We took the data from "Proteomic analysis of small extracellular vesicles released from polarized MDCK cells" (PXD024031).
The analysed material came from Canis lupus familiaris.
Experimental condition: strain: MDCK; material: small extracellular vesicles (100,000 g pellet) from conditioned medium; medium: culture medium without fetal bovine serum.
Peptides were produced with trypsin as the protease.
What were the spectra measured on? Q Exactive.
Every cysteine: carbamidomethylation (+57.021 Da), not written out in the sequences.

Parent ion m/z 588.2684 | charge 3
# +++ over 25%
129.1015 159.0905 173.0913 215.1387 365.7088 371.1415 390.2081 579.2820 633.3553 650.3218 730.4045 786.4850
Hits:
- ATWGDGEDNSPSNVVSK (low)
Assignments:
| m/z | ion |
|---|---|
| 365.71 | y7++ |
| 730.40 | y7 |
| 159.09 | imm. W |
| 579.28 | y11-H2O++ |
| 633.36 | y6 |
| 173.09 | b2 |
| 129.10 | y1-H2O |